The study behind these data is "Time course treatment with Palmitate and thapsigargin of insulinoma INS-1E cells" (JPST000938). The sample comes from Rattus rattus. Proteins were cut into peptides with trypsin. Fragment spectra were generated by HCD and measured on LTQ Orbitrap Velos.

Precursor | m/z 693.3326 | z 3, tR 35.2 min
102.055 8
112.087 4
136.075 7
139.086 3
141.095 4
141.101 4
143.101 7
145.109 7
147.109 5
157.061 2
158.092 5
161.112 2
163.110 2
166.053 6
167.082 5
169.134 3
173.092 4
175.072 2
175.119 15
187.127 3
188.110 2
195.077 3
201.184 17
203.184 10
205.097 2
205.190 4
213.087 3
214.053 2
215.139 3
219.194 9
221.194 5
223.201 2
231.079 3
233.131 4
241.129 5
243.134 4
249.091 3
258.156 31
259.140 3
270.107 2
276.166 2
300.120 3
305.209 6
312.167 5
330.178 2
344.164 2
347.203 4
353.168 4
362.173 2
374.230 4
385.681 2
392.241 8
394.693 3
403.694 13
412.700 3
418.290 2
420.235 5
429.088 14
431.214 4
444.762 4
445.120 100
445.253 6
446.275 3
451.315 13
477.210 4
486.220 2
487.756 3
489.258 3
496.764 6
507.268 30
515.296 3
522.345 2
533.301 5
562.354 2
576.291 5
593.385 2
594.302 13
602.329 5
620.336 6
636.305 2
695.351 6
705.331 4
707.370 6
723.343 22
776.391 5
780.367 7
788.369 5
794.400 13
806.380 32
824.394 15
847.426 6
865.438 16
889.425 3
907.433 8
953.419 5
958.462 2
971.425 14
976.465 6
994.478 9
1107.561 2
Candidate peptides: {"[iTRAQ8plex]-SDSETM[Oxidation]IEASSSSVATR": "firm, 99%"}
Monoisotopic mass: 2076.9788 Da | Explained intensity: 50% | Bond coverage: 16 of 16 | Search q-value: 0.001 | Source protein: DNA (cytosine-5)-methyltransferase 1 (Dnmt1, Q9Z330) | Observed mass: 2076.976 Da | Residues the ladder does not order: none
Assignments: 806.380 [b5-H2O] | 258.156 [y2-H2O] | 507.268 [b2] | 723.343 [b4] | 865.438 [y9] | 175.119 [y1] | 824.394 [b5] | 971.425 [b6] | 794.400 [y8] | 594.302 [b3] | 994.478 [y10] | 102.055 [imm E] | 907.433 [b6-CH4SO] | 392.241 [b1] | 620.336 [y6] | 707.370 [y7] | 305.209 [cleaved tag] | 695.351 [a4] | 976.465 [y10-H2O] | 847.426 [y9-H2O] | 576.291 [b3-H2O] | 776.391 [y8-H2O] | 953.419 [b6-H2O] | 158.092 [y1-NH3] | 533.301 [y5] | 602.329 [y6-H2O] | 347.203 [y3] | 243.134 [internal IE] | 112.087 [imm R-NH3] | 705.331 [b4-H2O] | 173.092 [internal AT] | 215.139 [internal IE-CO] | 446.275 [y4] | 489.258 [b2-H2O] | 259.140 [y2-NH3] | 515.296 [y5-H2O] | 249.091 [internal TM[Oxidation]] | 231.079 [internal TM[Oxidation]-H2O] | 1107.561 [y11] | 330.178 [y3-NH3] | 276.166 [y2] | 157.061 [internal SS-H2O] | 175.072 [internal SS] | 344.164 [internal TM[Oxidation]I-H2O] | 362.173 [internal TM[Oxidation]I]